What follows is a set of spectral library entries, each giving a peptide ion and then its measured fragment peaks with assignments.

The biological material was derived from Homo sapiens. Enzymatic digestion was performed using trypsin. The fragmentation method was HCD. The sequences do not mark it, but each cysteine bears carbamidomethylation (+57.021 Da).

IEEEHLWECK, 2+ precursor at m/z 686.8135
102.055	14	immonium E
110.072	41	immonium H
120.081	39	?
129.102	52	y1-H2O
130.086	28	y1-NH3
133.043	50	immonium C(cam)
136.076	30	?
147.113	76	y1
172.072	25	?
175.119	22	?
215.139	84	a2
228.133	13	?
230.114	19	?
235.108	50	?
239.093	13	?
243.134	88	b2
248.161	20	?
249.160	23	?
251.150	25	internal HL
263.101	14	?
272.171	47	?
289.130	12	y2-H2O
307.144	100	y2
349.209	19	?
355.066	13	?
357.066	18	?
359.027	20	?
360.026	13	?
361.026	25	?
372.178	19	b3
393.721	26	?
418.174	19	y3-H2O
429.085	13	?
430.090	17	?
431.087	47	?
436.185	34	y3
436.703	14	y6^2
486.236	16	?
501.221	17	b4
556.744	30	y8-H2O^2
565.752	44	y8^2
610.283	25	a5
621.263	39	y9-H2O^2
622.264	81	y4
630.271	63	y9^2
631.266	15	?
633.310	39	?
634.305	12	?
638.278	42	b5
639.270	14	?
654.354	18	?
654.844	12	?
661.323	15	?
668.799	12	?
669.295	15	?
677.832	15	?
678.317	19	?
695.304	12	?
713.355	29	?
714.348	13	?
735.348	50	y5
736.342	14	?
746.342	51	?
747.335	20	?
751.361	55	b6
761.365	30	?
761.842	15	?
786.434	54	?
787.415	16	?
789.888	71	?
791.376	12	?
793.341	20	?
795.363	12	?
824.344	16	?
825.721	26	?
826.056	33	?
826.388	22	?
865.401	14	?
866.393	16	?
872.411	50	y6
897.891	16	?
898.411	19	?
911.413	15	?
925.378	21	?
925.855	13	?
937.435	23	b7
938.420	12	?
1001.450	33	y7
1002.435	15	?
1024.513	19	?
1066.475	43	b8
1067.494	21	?
1087.463	13	?
1094.525	20	?
1095.494	14	?
1125.523	12	?
1130.493	58	y8
1132.468	14	?
1226.506	13	b9
1259.531	21	y9
Estimated probability: 99%